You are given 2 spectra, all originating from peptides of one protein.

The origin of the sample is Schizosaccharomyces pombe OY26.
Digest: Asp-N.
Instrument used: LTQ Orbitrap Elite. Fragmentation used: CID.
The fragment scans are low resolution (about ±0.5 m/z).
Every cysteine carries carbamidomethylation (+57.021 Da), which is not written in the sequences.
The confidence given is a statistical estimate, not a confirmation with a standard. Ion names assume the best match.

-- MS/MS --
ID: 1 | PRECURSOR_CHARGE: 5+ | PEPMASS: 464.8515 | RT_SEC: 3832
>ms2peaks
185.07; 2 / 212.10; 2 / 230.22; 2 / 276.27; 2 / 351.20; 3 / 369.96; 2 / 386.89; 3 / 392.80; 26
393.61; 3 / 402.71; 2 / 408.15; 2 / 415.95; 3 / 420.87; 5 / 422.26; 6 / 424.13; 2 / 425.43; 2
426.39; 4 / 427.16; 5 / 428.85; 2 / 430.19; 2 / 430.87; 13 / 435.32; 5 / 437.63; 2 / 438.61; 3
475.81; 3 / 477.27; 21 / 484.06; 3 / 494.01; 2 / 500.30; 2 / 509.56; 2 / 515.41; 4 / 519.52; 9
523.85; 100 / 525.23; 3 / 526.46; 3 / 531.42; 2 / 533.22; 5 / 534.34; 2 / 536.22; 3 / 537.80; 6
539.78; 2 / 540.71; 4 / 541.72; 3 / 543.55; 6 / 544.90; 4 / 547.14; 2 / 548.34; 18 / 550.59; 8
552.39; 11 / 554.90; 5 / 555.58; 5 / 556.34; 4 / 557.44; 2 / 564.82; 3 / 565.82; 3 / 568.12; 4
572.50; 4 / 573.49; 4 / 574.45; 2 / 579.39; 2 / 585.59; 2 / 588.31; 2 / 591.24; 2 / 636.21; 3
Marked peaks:
422.26: y3
550.59: y4
392.80: y10+++
230.22: b2
Likeliest peptide: DNWWLRHHPKVLGMQFKK - 99%

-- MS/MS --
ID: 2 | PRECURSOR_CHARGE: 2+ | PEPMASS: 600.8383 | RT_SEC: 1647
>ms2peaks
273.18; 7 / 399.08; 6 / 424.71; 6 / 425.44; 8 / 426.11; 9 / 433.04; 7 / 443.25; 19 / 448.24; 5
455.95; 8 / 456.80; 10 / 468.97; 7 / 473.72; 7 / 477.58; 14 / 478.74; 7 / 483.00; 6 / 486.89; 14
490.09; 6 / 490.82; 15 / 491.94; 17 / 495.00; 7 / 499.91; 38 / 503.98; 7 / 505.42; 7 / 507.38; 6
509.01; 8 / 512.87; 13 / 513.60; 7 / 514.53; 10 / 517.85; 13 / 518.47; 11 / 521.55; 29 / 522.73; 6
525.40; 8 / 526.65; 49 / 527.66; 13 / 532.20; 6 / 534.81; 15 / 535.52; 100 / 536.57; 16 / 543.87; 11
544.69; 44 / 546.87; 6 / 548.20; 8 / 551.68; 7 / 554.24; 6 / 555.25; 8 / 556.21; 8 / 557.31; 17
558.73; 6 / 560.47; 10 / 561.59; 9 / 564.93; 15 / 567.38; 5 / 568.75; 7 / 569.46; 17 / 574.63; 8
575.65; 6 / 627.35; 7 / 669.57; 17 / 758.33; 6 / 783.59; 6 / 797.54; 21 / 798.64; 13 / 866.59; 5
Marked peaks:
758.33: y7
557.31: y10++
443.25: b4
669.57: b6
797.54: b7
499.91: b9++
535.52: b10++
425.44: b4-H2O
866.59: b8-H2O
798.64: b7 iso1
Likeliest peptide: SAKRPEKSNAI - 99%

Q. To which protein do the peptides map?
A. Bifunctional purine biosynthesis protein ade10 (ade10, O74928).

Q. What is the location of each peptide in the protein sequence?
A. DNWWLRHHPKVLGMQFKK (455-472), SAKRPEKSNAI (473-483).

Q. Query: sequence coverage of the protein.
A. Coverage: 29 of 585 residues, 5%.